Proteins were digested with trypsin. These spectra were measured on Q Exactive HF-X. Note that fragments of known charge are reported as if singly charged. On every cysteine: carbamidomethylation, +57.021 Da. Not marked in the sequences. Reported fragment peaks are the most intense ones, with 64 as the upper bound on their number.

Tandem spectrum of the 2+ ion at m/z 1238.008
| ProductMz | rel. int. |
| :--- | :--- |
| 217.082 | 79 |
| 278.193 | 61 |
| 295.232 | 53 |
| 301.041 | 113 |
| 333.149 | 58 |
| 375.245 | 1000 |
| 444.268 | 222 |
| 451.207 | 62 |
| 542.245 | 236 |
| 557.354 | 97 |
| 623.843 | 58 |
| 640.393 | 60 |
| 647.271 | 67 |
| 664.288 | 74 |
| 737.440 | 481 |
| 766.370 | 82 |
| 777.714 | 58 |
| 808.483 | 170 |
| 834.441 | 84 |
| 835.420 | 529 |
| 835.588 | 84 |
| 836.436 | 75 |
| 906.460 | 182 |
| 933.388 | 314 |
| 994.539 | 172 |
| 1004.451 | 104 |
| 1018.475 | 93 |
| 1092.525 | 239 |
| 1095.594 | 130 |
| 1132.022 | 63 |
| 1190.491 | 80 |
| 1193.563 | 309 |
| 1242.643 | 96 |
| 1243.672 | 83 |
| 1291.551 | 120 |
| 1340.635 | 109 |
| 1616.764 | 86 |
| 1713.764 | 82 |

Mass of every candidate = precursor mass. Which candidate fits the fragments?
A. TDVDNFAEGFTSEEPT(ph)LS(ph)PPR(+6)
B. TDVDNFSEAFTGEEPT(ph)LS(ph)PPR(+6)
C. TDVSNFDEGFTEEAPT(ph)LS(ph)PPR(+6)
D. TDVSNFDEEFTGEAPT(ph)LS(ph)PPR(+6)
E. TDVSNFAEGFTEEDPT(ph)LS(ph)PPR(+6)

Option D. Matched b and y ion counts: 5 for A, 5 for B, 7 for C, 9 for D and 6 for E.

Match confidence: 0.99
Assigned peaks: 278.193 y2; 375.245 y3; 542.245 y4; 933.388 y7; 1004.451 y8; 1190.491 y10; 1291.551 y11; 217.082 b2; 664.288 b6; 444.268 y4-H3PO4; 557.354 y5-H3PO4; 835.420 y7-H3PO4; 906.460 y8-H3PO4; 1092.525 y10-H3PO4; 1193.563 y11-H3PO4; 1340.635 y12-H3PO4; 1713.764 y15-H3PO4; 647.271 b6-NH3